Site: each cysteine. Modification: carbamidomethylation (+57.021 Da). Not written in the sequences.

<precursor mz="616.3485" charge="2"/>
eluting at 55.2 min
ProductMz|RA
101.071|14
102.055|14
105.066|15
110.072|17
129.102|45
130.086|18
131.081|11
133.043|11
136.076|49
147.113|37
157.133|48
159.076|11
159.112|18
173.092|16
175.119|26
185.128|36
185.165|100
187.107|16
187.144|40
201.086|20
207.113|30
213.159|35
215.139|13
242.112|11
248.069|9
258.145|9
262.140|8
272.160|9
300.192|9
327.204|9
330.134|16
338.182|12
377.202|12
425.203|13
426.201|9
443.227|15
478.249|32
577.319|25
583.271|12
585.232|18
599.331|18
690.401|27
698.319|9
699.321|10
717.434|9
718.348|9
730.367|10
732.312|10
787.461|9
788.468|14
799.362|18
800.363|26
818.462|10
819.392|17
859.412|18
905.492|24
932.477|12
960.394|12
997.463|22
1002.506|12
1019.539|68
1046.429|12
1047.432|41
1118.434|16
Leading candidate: LVNSQLVTTEK
Assignment confidence: secure
Modified residues: none | Monoisotopic mass: 1230.6820 Da | Mass error: +0.4 ppm | Cleavages seen: 8 of 10 | From protein: Beta-galactoside alpha-2,6-sialyltransferase 1 (St6gal1, Q64685) | Protein positions: 228-238
Annotation: 185.165 (a2); 1019.539 (y9); 129.102 (y1-H2O); 147.113 (y1); 213.159 (b2); 478.249 (y4); 690.401 (y6); 577.319 (y5); 905.492 (y8); 130.086 (y1-NH3); 443.227 (internal NSQL); 102.055 (imm. E); 101.071 (imm. Q); 1002.506 (y9-NH3); 377.202 (y3); 818.462 (y7); 258.145 (y2-H2O); 327.204 (b3)
Further peaks fit a co-eluting peptide: LASCTLCYDK (2+, m/z 615.78): 185.128 (b2); 262.140 (y2); 272.160 (b3); 425.203 (y3); 585.232 (y4); 698.319 (y5); 799.362 (y6); 1046.429 (y8)

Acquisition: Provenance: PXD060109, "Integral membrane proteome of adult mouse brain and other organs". The specimen is from Mus musculus. The sample: genotype: wild type; material: intestine; extract: integral membrane fraction (carbonate-extracted); time: adult. Proteins were cut into peptides with trypsin.